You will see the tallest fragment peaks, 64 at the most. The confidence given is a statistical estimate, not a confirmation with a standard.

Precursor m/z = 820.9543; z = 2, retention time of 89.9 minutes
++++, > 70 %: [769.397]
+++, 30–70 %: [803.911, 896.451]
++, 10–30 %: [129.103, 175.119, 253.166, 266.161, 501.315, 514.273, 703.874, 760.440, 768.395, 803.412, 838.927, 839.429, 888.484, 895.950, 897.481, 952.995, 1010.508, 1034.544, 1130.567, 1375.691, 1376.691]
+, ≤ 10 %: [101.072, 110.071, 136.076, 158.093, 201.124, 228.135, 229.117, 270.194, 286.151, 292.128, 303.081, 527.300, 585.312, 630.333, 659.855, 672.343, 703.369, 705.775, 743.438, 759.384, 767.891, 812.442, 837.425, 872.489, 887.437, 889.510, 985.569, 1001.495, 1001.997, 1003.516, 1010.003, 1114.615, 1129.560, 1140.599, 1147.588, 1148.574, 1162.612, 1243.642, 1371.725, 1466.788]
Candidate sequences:
  IRQEEIEIEVVQR	high, 99%
Explained intensity: 18% | Cleavages seen: 8 of 12 | Protein: Flotillin-2 (FLOT2, Q14254) | Precursor neutral mass: 1639.894 Da
Peak annotations:
Imm-Q	101.072
y1-NH3	158.093
y1	175.119
b2-NH3	253.166
b2	270.194
y2-NH3	286.151
y4	501.315
b4	527.300
y6	743.438
parent-NH3++	812.442
y7	872.489
y8	985.569
y9	1114.615
b9	1140.599
y10	1243.642
y11	1371.725
b12	1466.788
Probable co-eluting peptide: KIYQNIQDGSLDLNAAESGVQHKPSAPQGGR [z=4] - y5 514.273, y6 585.312, y7 672.343, b6 760.440, y8 769.397, y11 1162.612, b12 1375.691

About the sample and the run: Biological source: Homo sapiens. Conditions of this sample: material: brain tissue; clinical group: idiopathic Parkinson's disease. The sample was digested using trypsin. The mass spectrometer used was Q Exactive HF, with HCD as the fragmentation method.